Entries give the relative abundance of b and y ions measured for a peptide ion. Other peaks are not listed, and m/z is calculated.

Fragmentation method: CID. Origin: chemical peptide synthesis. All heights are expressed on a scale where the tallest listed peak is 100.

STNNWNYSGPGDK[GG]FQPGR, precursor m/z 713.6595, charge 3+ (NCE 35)
229.130,2.0 [y4++]|303.130,2.0 [b3+]|329.193,37.0 [y3+]|417.173,6.0 [b4+]|423.733,11.0 [y6++]|457.252,12.0 [y4+]|481.246,4.0 [y7++]|509.757,3.0 [y8++]
558.283,42.0 [y9++]|586.794,60.0 [y10++]|603.252,26.0 [b5+]|604.320,22.0 [y5+]|630.310,45.0 [y11++]|768.329,2.0 [b13++]|768.863,100.0 [y13++]|841.863,4.0 [b14++]
846.458,10.0 [y6+]|861.903,34.0 [y14++]|880.358,7.0 [b7+]|905.893,8.0 [b15++]|918.924,46.0 [y15++]|954.419,2.0 [b16++]|961.485,3.0 [y7+]|967.390,23.0 [b8+]
975.946,61.0 [y16++]|982.930,1.0 [b17++]|1018.506,2.0 [y8+]|1024.412,3.0 [b9+]|1115.559,2.0 [y9+]|1172.581,2.0 [y10+]|1259.613,2.0 [y11+]

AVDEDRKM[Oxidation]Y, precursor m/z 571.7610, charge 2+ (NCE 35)
171.113,5.9 [b2+]|286.140,8.8 [b3+]|329.117,17.7 [y2+]|364.673,5.9 [y5++]|415.182,2.9 [b4+]|429.195,35.3 [y6++]|457.212,5.9 [y3+]|481.224,38.2 [b8++]
486.708,100.0 [y7++]|530.209,26.5 [b5+]|536.242,20.6 [y8++]|613.313,41.2 [y4+]|686.310,5.9 [b6+]|728.340,20.6 [y5+]|814.405,67.6 [b7+]|857.382,23.5 [y6+]
972.409,50.0 [y7+]

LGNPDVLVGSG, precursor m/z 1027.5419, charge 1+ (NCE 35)
497.235,3.0 [b5+]|531.314,1.0 [y6+]|596.304,21.0 [b6+]|709.388,18.0 [b7+]|743.393,20.0 [y8+]|808.456,100.0 [b8+]|857.436,3.0 [y9+]|865.478,24.0 [b9+]
952.510,33.0 [b10+]

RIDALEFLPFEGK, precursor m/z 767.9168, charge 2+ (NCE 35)
333.177,5.0 [y3+]|385.219,11.0 [b3+]|456.257,2.0 [b4+]|480.245,3.0 [y4+]|569.341,4.0 [b5+]|577.298,62.0 [y5+]|690.382,8.0 [y6+]|698.383,14.0 [b6+]
837.451,8.0 [y7+]|845.452,19.0 [b7+]|958.536,100.0 [b8+]|966.493,3.0 [y8+]|1055.588,2.0 [b9+]|1079.577,1.0 [y9+]|1150.614,16.0 [y10+]|1202.657,12.0 [b10+]
1331.699,28.0 [b11+]|1378.725,1.0 [y12+]|1388.721,7.0 [b12+]

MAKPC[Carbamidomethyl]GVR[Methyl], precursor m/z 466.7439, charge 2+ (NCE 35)
189.135,5.0 [y1+]|203.085,2.0 [b2+]|288.203,3.0 [y2+]|301.658,4.0 [y5++]|331.180,6.0 [b3+]|345.224,2.0 [y3+]|365.705,36.0 [y6++]|372.680,1.0 [b7++]
401.224,6.0 [y7++]|428.233,2.0 [b4+]|505.255,3.0 [y4+]|602.308,100.0 [y5+]|645.285,2.0 [b6+]|730.403,5.0 [y6+]|744.353,4.0 [b7+]|801.440,4.0 [y7+]

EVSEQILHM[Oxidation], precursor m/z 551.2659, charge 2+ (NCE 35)
166.053,8.3 [y1+]|229.118,10.4 [b2+]|303.112,100.0 [y2+]|393.694,6.2 [y6++]|416.196,87.5 [y3+]|437.210,43.8 [y7++]|445.193,6.2 [b4+]|468.743,3.1 [b8++]
486.745,2.1 [y8++]|529.280,62.5 [y4+]|573.251,5.2 [b5+]|657.339,41.7 [y5+]|686.336,10.4 [b6+]|786.381,9.4 [y6+]|799.420,26.0 [b7+]|873.413,52.1 [y7+]
936.479,9.4 [b8+]